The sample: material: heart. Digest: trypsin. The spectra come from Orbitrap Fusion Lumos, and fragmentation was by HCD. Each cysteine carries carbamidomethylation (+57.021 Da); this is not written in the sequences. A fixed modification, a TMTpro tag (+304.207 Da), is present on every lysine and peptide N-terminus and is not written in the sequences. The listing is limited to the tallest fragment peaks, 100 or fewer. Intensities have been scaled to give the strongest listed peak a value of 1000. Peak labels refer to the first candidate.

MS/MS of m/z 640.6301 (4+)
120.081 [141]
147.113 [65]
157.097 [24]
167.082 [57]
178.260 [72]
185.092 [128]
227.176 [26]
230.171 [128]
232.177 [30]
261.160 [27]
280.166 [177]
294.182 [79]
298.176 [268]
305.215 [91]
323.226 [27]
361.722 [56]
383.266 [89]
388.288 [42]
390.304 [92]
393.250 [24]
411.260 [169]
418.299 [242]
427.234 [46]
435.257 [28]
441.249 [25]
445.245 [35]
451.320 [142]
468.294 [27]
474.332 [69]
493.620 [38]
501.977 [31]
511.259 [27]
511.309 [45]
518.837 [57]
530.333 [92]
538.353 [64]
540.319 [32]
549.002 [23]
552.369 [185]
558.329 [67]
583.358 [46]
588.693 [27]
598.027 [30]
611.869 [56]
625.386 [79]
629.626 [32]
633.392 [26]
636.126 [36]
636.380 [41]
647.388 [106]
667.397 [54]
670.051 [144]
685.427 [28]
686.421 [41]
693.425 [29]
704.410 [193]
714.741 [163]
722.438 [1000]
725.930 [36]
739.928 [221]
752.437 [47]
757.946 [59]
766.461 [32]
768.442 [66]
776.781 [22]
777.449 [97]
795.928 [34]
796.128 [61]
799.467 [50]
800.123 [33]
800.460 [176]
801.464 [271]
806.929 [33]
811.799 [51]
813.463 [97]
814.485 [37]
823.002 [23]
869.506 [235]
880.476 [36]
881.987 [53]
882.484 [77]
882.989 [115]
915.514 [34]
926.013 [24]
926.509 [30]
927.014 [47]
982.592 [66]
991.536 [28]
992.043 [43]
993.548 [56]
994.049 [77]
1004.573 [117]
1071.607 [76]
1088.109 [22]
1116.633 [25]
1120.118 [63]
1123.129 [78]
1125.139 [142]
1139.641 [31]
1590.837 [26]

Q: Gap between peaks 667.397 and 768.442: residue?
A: For a gap of 101.045, the match is threonine (T), with residue mass 101.048.

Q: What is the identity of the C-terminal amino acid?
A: Lysine, i.e. K.

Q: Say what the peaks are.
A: 451.320 [y1+], 552.369 [y2+], 667.397 [y3+], 768.442 [y4+], 915.514 [y5+], 806.929 [y11++], 1071.607 [y13++], 714.741 [y13+++], 418.299 [b1+], 474.332 [b3++], 468.294 [b7+++], 766.461 [b8++], 511.309 [b8+++], 823.002 [b9++], 549.002 [b9+++], 598.027 [b10+++], 1004.573 [b12++], 670.051 [b12+++], 693.425 [b7-NH3++], 757.946 [b8-NH3++], 814.485 [b9-NH3++], 390.304 [a1+], 636.126 [parent-H2O++++], 636.380 [parent-NH3++++], 120.081 [imm(F)], 305.215 [intact tag]

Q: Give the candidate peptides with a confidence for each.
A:
* IPKPSRDELFTDTK [99%]

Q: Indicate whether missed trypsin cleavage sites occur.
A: 1, after R6.